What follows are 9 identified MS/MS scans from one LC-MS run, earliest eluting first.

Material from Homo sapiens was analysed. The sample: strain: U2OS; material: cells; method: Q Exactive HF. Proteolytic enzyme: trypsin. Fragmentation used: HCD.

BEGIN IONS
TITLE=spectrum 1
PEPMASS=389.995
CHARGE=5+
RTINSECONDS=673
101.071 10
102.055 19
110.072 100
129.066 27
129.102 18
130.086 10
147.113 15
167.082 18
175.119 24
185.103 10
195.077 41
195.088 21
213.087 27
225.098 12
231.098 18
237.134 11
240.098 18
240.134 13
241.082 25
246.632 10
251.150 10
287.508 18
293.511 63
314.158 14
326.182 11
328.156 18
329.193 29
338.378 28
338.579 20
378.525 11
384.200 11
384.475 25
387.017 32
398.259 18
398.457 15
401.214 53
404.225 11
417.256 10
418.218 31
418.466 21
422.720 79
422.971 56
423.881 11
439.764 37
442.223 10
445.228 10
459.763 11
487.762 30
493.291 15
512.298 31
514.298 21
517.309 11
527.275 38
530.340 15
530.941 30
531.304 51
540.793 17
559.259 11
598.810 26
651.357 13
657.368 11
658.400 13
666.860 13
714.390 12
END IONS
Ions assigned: 147.113 -> y1, 417.256 -> y3, 530.340 -> y4, 658.400 -> y5, 598.810 -> y10++, 445.228 -> y11+++, 530.941 -> y14+++, 338.378 -> y15^5, 129.102 -> y1-H2O, 130.086 -> y1-NH3, 241.082 -> b2-H2O, 102.055 -> a1, 231.098 -> a2, 512.298 -> int QLNR, 101.071 -> Q immonium, 110.072 -> H immonium, 338.579 -> y15^5 isotope
Likeliest peptide: EEPGSLHSGHQEQLNRK (prob. 90%)
Formula: C80H128N28O29 | Protein's organism: Homo sapiens

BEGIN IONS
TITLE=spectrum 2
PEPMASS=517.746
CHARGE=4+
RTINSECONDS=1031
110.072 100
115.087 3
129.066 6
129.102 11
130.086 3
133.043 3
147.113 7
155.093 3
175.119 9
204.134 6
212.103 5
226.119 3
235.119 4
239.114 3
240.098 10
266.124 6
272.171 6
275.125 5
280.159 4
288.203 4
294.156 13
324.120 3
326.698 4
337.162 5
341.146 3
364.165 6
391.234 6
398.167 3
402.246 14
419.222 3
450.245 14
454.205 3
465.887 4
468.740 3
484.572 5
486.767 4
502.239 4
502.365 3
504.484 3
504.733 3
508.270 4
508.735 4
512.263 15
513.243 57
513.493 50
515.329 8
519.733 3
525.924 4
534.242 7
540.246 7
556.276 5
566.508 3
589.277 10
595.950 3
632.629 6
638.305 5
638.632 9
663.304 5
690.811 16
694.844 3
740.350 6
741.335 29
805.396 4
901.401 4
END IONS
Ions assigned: 147.113 -> y1, 204.134 -> y2, 364.165 -> y3, 589.277 -> y5, 690.811 -> y12++, 741.335 -> y13++, 540.246 -> y14+++, 266.124 -> b2, 337.162 -> b3, 450.245 -> b4, 294.156 -> b5++, 740.350 -> b13++, 129.102 -> y1-H2O, 130.086 -> y1-NH3, 513.243 -> prec-H2O++++, 513.493 -> prec-NH3++++, 226.119 -> int PQ, 239.114 -> int HT, 110.072 -> H immonium, 133.043 -> C(cam) immonium
Likeliest peptide: HQAIHTGSRPFSC(+57.02)PQC(+57.02)GK (prob. 99%)
Formula: C86H134N30O26S2 | Protein's organism: Homo sapiens

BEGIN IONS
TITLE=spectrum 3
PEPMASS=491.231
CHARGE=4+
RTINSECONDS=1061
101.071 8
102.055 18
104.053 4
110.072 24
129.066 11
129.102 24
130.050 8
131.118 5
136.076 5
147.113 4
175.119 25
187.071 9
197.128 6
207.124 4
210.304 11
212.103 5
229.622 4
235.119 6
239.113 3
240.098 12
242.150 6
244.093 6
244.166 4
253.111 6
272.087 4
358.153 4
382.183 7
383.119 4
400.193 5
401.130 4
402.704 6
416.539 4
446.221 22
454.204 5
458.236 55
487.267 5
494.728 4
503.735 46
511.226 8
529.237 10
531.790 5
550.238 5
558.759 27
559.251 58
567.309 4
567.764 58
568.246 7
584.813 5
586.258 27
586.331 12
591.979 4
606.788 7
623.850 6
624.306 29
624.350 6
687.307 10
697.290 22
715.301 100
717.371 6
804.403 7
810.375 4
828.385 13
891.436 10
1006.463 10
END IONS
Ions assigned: 175.119 -> y1, 458.236 -> y4, 229.622 -> y4++, 586.331 -> y5, 717.371 -> y6, 804.403 -> y7, 402.704 -> y7++, 891.436 -> y8, 446.221 -> y8++, 1006.463 -> y9, 503.735 -> y9++, 567.764 -> y10++, 624.306 -> y11++, 416.539 -> y11+++, 400.193 -> b3, 529.237 -> b4, 586.258 -> b5, 715.301 -> b6, 358.153 -> b6++, 828.385 -> b7, 494.728 -> y9-H2O++, 558.759 -> y10-H2O++, 559.251 -> y10-NH3++, 382.183 -> b3-H2O, 511.226 -> b4-H2O, 568.246 -> b5-H2O, 697.290 -> b6-H2O, 810.375 -> b7-H2O, 102.055 -> a1, 687.307 -> a6, 187.071 -> int EG, 242.150 -> int IQ, 244.093 -> int NE, 101.071 -> Q immonium, 104.053 -> M immonium
Likeliest peptide: ERNEGEIQDSSMKPADR (prob. 99%)
Formula: C77H128N26O32S | Protein's organism: Homo sapiens

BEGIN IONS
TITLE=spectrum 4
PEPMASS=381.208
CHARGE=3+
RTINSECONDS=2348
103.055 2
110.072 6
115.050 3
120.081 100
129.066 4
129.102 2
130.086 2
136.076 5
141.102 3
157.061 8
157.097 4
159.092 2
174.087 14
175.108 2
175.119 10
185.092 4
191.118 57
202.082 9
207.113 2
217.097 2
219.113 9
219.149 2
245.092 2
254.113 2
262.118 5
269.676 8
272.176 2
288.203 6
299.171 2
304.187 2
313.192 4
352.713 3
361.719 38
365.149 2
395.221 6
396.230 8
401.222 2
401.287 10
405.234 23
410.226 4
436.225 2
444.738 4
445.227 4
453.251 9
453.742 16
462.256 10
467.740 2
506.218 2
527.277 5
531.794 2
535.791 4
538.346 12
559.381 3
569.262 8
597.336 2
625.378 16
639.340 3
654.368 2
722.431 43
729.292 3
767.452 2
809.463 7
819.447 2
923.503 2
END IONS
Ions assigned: 175.119 -> y1, 288.203 -> y2, 401.287 -> y3, 538.346 -> y4, 269.676 -> y4++, 625.378 -> y5, 313.192 -> y5++, 722.431 -> y6, 361.719 -> y6++, 809.463 -> y7, 405.234 -> y7++, 923.503 -> y8, 462.256 -> y8++, 535.791 -> y9++, 219.113 -> b2, 304.187 -> y5-H2O++, 352.713 -> y6-H2O++, 396.230 -> y7-H2O++, 453.251 -> y8-H2O++, 453.742 -> y8-NH3++, 527.277 -> y9-NH3++, 191.118 -> a2, 157.097 -> int SP-CO, 174.087 -> int NS-CO, 185.092 -> int SP, 202.082 -> int NS, 262.118 -> int FN, 110.072 -> H immonium, 120.081 -> F immonium
Likeliest peptide: AFNSPSHLIR (prob. 99%)
Formula: C51H80N16O14 | Protein's organism: Homo sapiens

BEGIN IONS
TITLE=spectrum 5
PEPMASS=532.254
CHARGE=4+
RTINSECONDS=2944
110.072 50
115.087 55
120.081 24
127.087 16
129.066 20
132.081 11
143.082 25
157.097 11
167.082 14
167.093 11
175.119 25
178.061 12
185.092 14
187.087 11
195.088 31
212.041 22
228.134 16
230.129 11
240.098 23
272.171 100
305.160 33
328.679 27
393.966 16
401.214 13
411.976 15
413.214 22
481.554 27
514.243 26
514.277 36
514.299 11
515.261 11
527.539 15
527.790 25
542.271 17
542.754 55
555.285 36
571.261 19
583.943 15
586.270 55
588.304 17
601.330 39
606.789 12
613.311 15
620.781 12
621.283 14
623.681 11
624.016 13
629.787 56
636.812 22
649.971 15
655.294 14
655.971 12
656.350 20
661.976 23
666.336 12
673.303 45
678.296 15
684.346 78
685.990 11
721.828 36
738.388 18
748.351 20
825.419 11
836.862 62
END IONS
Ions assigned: 175.119 -> y1, 272.171 -> y2, 401.214 -> y3, 514.299 -> y4, 601.330 -> y5, 738.388 -> y6, 825.419 -> y7, 413.214 -> y7++, 542.754 -> y10++, 586.270 -> y11++, 629.787 -> y12++, 673.303 -> y13++, 721.828 -> y14++, 481.554 -> y14+++, 583.943 -> y17+++, 661.976 -> y19+++, 143.082 -> b2, 514.243 -> b5, 571.261 -> b6, 684.346 -> b7, 620.781 -> y12-H2O++, 666.336 -> b7-H2O, 115.087 -> a2, 656.350 -> a7, 157.097 -> int PS-CO, 167.082 -> int PS-H2O, 167.093 -> int HG-CO, 185.092 -> int PS, 195.088 -> int HG, 110.072 -> H immonium, 120.081 -> F immonium, 621.283 -> y12-H2O++ isotope
Likeliest peptide: AASFHGLPSSSGSDSHSLEPR (prob. 99%)
Formula: C89H136N28O33 | Protein's organism: Homo sapiens

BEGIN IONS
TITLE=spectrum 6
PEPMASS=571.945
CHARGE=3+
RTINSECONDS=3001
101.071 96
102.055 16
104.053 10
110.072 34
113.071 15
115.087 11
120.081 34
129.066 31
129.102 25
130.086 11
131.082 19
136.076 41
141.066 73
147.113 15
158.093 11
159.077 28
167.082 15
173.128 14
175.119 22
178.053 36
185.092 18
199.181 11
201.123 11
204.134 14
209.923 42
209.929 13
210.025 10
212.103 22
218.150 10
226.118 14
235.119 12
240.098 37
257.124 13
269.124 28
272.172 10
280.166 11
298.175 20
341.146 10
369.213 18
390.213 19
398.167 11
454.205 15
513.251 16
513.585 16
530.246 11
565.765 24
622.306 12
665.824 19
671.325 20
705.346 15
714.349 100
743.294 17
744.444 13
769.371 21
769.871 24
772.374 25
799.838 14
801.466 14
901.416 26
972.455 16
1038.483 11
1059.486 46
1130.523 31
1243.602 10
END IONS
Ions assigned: 147.113 -> y1, 204.134 -> y2, 390.213 -> y3, 671.325 -> y6, 772.374 -> y7, 901.416 -> y8, 972.455 -> y9, 1059.486 -> y10, 530.246 -> y10++, 565.765 -> y11++, 1243.602 -> y12, 622.306 -> y12++, 665.824 -> y13++, 714.349 -> y14++, 159.077 -> b2, 1130.523 -> b12, 129.102 -> y1-H2O, 130.086 -> y1-NH3, 705.346 -> y14-H2O++, 769.371 -> y15-H2O++, 769.871 -> y15-NH3++, 141.066 -> b2-H2O, 269.124 -> b3-H2O, 131.082 -> a2, 167.082 -> int PS-H2O, 173.128 -> int SL-CO, 185.092 -> int PS, 201.123 -> int SL, 226.118 -> int QP, 280.166 -> int PSL-H2O, 298.175 -> int PSL, 369.213 -> int PSLA, 101.071 -> Q immonium, 102.055 -> E immonium, 110.072 -> H immonium
Likeliest peptide: GTQPSLASAETSGHWGK (prob. 99%)
Formula: C73H112N22O26 | Protein's organism: Homo sapiens

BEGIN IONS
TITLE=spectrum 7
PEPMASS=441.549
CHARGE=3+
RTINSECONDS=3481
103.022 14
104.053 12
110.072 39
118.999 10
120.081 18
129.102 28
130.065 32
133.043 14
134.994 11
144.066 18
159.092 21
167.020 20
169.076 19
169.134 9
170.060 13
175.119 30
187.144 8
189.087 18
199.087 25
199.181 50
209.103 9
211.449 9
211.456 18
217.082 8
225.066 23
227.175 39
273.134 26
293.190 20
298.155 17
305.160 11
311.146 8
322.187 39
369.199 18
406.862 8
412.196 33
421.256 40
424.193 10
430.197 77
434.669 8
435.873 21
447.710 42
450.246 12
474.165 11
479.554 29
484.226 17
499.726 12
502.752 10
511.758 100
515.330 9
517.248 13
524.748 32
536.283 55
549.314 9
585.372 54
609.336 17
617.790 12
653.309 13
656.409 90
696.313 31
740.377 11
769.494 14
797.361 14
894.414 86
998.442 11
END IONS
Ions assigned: 175.119 -> y1, 322.187 -> y2, 421.256 -> y3, 536.283 -> y4, 696.313 -> y5, 797.361 -> y6, 894.414 -> y7, 447.710 -> y7++, 511.758 -> y8++, 305.160 -> y2-NH3, 502.752 -> y8-H2O++, 412.196 -> b3-NH3, 273.134 -> a2, 435.873 -> prec-NH3+++, 474.165 -> int PTC(+57.02)D, 120.081 -> F immonium, 133.043 -> C(cam) immonium, 159.092 -> W immonium
Likeliest peptide: NWKPTC(+57.02)DVFR (prob. 99%)
Formula: C59H87N17O16S | Protein's organism: Homo sapiens

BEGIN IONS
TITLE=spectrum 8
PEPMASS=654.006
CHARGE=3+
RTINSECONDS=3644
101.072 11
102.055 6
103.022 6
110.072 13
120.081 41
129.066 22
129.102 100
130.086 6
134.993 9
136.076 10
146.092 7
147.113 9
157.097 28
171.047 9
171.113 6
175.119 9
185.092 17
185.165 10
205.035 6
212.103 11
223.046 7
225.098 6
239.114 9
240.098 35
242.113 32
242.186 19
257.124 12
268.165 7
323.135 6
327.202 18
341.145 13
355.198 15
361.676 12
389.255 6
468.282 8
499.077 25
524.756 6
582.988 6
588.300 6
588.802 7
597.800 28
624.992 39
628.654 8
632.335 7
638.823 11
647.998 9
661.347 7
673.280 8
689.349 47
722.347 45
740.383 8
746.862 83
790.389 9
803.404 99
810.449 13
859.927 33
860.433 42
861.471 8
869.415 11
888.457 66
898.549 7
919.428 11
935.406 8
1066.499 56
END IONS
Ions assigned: 175.119 -> y1, 588.300 -> y10++, 638.823 -> y11++, 689.349 -> y12++, 746.862 -> y13++, 803.404 -> y14++, 888.457 -> y16++, 624.992 -> y17+++, 185.092 -> b2, 242.113 -> b3, 355.198 -> b4, 468.282 -> b5, 157.097 -> a2, 327.202 -> a4, 647.998 -> prec-H2O+++, 268.165 -> int PGL, 101.072 -> Q immonium, 588.802 -> y10++ isotope
Likeliest peptide: SPGLLDTTPIRGSC(+57.02)TTQR (prob. 90%)
Formula: C80H138N26O29S | Protein's organism: Homo sapiens

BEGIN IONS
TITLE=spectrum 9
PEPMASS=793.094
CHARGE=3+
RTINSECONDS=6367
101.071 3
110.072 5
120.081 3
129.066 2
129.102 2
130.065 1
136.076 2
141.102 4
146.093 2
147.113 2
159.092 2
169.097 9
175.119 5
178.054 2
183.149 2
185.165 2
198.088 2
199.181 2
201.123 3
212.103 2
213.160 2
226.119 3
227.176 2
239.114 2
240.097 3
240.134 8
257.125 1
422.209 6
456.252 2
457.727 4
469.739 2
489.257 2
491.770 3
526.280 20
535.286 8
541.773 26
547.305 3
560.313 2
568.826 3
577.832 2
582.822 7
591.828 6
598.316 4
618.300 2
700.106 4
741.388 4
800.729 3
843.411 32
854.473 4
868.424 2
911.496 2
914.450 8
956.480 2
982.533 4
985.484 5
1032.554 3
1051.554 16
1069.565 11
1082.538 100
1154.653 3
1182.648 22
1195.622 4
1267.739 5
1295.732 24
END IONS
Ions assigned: 175.119 -> y1, 489.257 -> y3, 618.300 -> y4, 843.411 -> y6, 422.209 -> y6++, 914.450 -> y7, 457.727 -> y7++, 985.484 -> y8, 1082.538 -> y9, 541.773 -> y9++, 1195.622 -> y10, 598.316 -> y10++, 227.176 -> b2, 741.388 -> b6, 854.473 -> b7, 911.496 -> b8, 456.252 -> b8++, 982.533 -> b9, 491.770 -> b9++, 1069.565 -> b10, 535.286 -> b10++, 1182.648 -> b11, 591.828 -> b11++, 1295.732 -> b12, 1051.554 -> b10-H2O, 526.280 -> b10-H2O++, 582.822 -> b11-H2O++, 199.181 -> a2, 1154.653 -> a11, 1267.739 -> a12, 129.066 -> int GA, 141.102 -> int PA-CO, 169.097 -> int PA, 201.123 -> int SL, 226.119 -> int PQ, 240.134 -> int PAA, 101.071 -> Q immonium, 159.092 -> W immonium
Likeliest peptide: LIRDQDLGASLLPAAPQEQWR (prob. 99%)
Formula: C105H169N31O32 | Protein's organism: Homo sapiens